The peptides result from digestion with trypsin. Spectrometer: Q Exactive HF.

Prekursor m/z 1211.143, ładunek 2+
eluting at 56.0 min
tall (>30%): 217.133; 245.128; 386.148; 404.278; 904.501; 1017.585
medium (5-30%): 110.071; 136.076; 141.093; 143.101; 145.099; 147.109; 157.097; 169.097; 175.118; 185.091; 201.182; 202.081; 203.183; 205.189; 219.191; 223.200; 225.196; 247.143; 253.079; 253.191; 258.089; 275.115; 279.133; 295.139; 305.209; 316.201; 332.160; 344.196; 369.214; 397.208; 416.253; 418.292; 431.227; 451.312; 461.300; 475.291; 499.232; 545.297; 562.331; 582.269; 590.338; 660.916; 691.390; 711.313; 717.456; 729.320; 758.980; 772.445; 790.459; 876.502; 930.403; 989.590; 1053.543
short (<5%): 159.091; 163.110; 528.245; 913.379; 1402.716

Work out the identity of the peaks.
ion	m/z
y4	475.29
b1	404.28
b2	461.30
b3	590.34
b4	691.39
b5	790.46
b6	904.50
b7	1017.59
b10	1402.72
b5-H2O	772.45
a6	876.50
a7	989.59
SPF internal	332.16
PFV internal	344.20
PC(cam)Q internal	386.15
SPFV internal	431.23
IPC(cam)Q internal	499.23
PC(cam)QITE internal	729.32
tag ion	305.21

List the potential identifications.
(itraq8)-VGETVNIPC(cam)QITENSPFVL
Estimated confidence: 99%